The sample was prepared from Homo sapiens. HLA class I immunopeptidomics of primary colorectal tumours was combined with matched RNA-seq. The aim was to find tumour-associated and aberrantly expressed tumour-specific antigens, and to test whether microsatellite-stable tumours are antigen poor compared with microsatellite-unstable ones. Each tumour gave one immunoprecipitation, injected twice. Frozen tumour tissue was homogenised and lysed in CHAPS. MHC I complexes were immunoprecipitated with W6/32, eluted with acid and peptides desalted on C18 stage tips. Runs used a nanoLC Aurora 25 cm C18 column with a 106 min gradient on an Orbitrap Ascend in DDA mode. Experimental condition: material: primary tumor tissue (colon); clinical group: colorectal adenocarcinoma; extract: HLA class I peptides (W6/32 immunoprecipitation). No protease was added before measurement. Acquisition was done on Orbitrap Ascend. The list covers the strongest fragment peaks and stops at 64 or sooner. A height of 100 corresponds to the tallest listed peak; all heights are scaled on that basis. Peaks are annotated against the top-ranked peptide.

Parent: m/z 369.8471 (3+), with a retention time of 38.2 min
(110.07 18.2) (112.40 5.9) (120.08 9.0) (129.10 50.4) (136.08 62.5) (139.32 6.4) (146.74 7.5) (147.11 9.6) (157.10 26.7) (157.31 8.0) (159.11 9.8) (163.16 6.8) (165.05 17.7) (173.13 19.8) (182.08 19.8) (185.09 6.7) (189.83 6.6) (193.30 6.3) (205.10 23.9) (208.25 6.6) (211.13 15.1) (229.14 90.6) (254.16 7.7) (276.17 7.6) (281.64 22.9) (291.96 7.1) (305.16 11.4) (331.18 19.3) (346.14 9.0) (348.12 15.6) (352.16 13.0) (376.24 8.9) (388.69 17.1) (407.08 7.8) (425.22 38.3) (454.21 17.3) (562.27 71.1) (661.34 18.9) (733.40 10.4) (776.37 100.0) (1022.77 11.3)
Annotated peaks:
110.07: imm(H)
136.08: imm(Y)
173.13: a2
182.08: y1
281.64: y4^2+
331.18: y5^2+
346.14: int MDV
348.12: int TMD
388.69: y6^2+
425.22: y3
454.21: y7^2+
562.27: y4
661.34: y5
776.37: y6
Ranking: {"VTMDVHSRY": 0.99}
Modified residues: none; Calculated mass: 1106.5179 Da; Error: +1.4 ppm; Explained intensity: 53%; Bond coverage: 6 of 8; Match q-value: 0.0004; Protein match: RNA cytidine acetyltransferase (NAT10, Q9H0A0); Location: 163-171; Observed mass: 1106.519 Da; Residues the ladder does not order: V1-T2, S7-R8